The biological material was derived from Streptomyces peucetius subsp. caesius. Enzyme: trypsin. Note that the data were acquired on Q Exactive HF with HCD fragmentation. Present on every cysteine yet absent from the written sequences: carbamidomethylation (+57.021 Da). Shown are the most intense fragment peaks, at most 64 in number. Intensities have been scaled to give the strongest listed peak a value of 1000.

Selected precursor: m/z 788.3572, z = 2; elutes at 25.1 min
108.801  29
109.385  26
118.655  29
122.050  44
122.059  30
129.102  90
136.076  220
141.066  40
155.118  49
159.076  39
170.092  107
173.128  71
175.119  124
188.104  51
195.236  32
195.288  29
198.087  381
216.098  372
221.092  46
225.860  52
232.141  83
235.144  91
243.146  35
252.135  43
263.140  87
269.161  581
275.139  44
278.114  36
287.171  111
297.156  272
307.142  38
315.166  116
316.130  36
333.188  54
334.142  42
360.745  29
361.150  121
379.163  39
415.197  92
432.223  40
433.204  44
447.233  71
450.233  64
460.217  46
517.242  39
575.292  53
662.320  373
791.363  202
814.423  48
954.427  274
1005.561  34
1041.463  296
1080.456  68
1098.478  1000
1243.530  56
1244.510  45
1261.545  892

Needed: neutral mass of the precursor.
The value is 1574.700 Da, the product of (m/z − 1.00728) and 2.

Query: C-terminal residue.
The residue is arginine (R).

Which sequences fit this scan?
GGTVYGSYESQNTGR
Conf.: 0.99

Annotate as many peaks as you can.
1098.478 y10, 1261.545 y11, 198.087 b3-H2O, 662.320 y6, 216.098 b3, 1041.463 y9, 954.427 y8, 297.156 b4-H2O, 136.076 Imm-Y, 791.363 y7, 175.119 y1, 315.166 b4, 287.171 a4, 235.144 VY-CO internal, 263.140 VY internal, 232.141 y2, 447.233 y4, 1243.530 b12, 333.188 y3, 575.292 y5, 188.104 a3, 221.092 YG internal, 460.217 b5-H2O, 1244.510 y11-NH3, 141.066 GT-H2O internal, 517.242 b6-H2O, 159.076 GT internal

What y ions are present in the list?
y1, y2, y3, y4, y5, y6, y7, y8, y9, y10 and y11.

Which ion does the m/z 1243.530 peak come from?
The peak at m/z 1243.530 comes from b12, that is, the first 12 residues (GGTVYGSYESQN), charge 1+.

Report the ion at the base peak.
The signal at m/z 1098.478 is annotated y10: the last 10 residues (GSYESQNTGR), charge 1+.